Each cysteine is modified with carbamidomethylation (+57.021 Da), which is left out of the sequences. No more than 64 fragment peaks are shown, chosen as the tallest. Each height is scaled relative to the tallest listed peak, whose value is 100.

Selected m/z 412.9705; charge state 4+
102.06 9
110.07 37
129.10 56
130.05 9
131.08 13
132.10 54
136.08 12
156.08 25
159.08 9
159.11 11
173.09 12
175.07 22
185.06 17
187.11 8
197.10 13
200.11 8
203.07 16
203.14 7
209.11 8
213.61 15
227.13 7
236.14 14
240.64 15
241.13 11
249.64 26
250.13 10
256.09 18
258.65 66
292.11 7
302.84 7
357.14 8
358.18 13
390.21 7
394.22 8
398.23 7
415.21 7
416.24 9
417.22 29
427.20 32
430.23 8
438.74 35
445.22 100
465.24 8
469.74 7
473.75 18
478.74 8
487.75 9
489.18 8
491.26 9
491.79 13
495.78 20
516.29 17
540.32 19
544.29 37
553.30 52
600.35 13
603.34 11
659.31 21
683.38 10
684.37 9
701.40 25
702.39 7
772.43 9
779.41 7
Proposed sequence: GRGSSVDSATKKGNTAL
Estimated probability: 0.90
Mods: none; Theoretical neutral mass: 1647.8540 Da; Matched intensity: 35%; Source protein: Ankyrin-2 (ANK2, Q01484); Organism: Homo sapiens; Observed mass: 1647.853 Da; Order taken from the database: G1-S4, S8-T15
Fragment ions: 132.10 y1 +L | 203.14 y2 +A | 495.78 y10^2 | 553.30 y11^2 +D | 358.18 b4 | 445.22 b5 +S | 544.29 b6 +V | 659.31 b7 +D | 197.10 b2-NH3 | 427.20 b5-H2O | 417.22 a5 | 516.29 a6

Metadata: The sample was sourced from Homo sapiens. The sample: material: prefrontal cortex, sarkosyl-insoluble filament extract; clinical group: FTLD-TDP type C; extract: sarkosyl-insoluble, chymotrypsin digest; fraction: 1. The protease used was chymotrypsin. Spectra were acquired by HCD fragmentation; the instrument was Q Exactive Plus.